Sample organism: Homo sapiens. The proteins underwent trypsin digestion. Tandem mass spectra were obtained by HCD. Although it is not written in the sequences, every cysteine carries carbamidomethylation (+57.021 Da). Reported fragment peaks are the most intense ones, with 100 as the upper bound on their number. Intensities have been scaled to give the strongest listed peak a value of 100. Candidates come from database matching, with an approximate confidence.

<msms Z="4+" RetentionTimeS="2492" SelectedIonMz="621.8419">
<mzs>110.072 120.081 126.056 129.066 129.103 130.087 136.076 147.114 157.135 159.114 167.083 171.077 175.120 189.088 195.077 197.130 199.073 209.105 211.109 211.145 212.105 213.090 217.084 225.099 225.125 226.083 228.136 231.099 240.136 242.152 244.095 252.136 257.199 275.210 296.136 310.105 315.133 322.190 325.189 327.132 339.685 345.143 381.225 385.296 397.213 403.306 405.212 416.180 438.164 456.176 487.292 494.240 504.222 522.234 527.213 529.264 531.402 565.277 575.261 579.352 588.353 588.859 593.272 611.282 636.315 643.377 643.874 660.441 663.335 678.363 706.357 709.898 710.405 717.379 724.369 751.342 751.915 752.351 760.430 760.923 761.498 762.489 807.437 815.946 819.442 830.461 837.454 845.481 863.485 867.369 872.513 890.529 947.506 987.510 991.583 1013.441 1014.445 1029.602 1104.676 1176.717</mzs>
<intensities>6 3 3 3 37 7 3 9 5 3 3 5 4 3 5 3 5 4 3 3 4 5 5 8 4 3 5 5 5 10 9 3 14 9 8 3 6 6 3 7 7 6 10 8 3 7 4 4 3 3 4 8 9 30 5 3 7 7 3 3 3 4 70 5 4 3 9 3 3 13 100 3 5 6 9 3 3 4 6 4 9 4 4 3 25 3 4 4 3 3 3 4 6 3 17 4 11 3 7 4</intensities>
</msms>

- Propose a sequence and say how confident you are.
  ESVSHAILQTDQALTETEKKKK - 99%

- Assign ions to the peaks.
  - b7-H2O, 706.357
- b6-H2O, 593.272
- y1-H2O, 129.103
- b5-H2O, 522.234
- b8-H2O, 819.442
- y8, 991.583
- y2-H2O, 257.199
- internal LQ, 242.152
- internal DQ, 244.095
- y2, 275.210
- y11-NH3²⁺, 643.874
- y1, 147.114
- y6, 761.498
- b7, 724.369
- internal SH, 225.099
- y3-H2O, 385.296
- internal SHA, 296.136
- internal QTD-H2O, 327.132
- y3, 403.306
- y1-NH3, 130.087
- y9, 1104.676
- y4, 531.402
- internal QTD, 345.143
- b9-H2O, 947.506
- internal DQA, 315.133
- internal HAI, 322.190
- y13²⁺, 760.430
- imm(H), 110.072
- b6, 611.282
- b2, 217.084
- b2-H2O, 199.073
- internal TE, 231.099
- y12²⁺ isotope, 710.405
- internal TE-H2O, 213.090
- y7, 890.529
- y8-H2O²⁺, 487.292
- b8, 837.454
- internal TDQA, 416.180
- internal HA, 209.105
- y10²⁺ isotope, 588.859
- y10²⁺, 588.353
- y14-NH3²⁺, 815.946
- y5, 660.441
- y10-H2O²⁺, 579.352
- y7-H2O, 872.513
- y13-NH3²⁺, 751.915
- y12²⁺, 709.898
- y11-H2O²⁺, 643.377
- a2, 189.088

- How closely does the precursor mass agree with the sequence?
  A theoretical m/z of 621.8381 puts the error at +6.2 ppm.